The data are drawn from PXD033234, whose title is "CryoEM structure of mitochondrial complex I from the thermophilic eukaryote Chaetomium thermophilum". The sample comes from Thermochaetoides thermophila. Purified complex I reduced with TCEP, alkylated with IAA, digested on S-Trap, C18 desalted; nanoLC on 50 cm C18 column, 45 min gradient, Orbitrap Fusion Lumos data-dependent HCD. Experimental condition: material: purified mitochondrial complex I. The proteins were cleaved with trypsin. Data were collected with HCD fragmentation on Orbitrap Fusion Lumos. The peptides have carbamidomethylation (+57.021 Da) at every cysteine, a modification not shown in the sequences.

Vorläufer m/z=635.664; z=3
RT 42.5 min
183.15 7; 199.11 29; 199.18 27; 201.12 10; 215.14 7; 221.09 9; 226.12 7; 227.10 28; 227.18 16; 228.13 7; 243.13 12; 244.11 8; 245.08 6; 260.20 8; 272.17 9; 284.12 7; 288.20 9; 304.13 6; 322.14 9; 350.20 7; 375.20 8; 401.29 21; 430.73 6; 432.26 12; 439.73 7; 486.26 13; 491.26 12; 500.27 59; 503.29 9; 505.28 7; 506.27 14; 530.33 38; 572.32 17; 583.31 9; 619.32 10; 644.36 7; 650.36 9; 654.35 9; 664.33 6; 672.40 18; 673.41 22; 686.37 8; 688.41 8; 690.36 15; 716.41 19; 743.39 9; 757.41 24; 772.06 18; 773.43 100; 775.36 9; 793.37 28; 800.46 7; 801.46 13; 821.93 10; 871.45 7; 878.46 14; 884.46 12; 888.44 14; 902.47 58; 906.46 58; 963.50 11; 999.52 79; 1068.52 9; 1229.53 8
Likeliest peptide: YGTVKDELPEGWELIR (99%)
PTMs: none | Formula: C87H133N21O27 | Calculated mass: 1903.9680 Da | Backbone bonds with an ion: 12 of 15 | Protein match: DAGKc domain-containing protein (CTHT_0031500, G0S4M1) | Protein's organism: Chaetomium thermophilum | Residues the ladder does not order: V4-D6, I15-R16
Fragment matches: 773.43 y6, 999.52 y8, 500.27 y8^2+, 906.46 b8, 902.47 y7, 530.33 y4, 199.11 int. PE-CO, 227.10 int. PE, 793.37 b7, 199.18 int. LI-CO, 401.29 y3, 716.41 y5, 227.18 int. LI, 878.46 a8, 888.44 b8-H2O, 486.26 int. KDEL, 491.26 y8-H2O^2+, 884.46 y7-H2O, 243.13 int. EL, 201.12 int. TV, 322.14 b3, 288.20 y2, 775.36 b7-H2O, 221.09 b2, 244.11 int. GW, 871.45 y15^2+, 284.12 int. PEG, 215.14 int. EL-CO, 350.20 y5-NH3^2+, 304.13 b3-H2O, 664.33 b6, 245.08 int. DE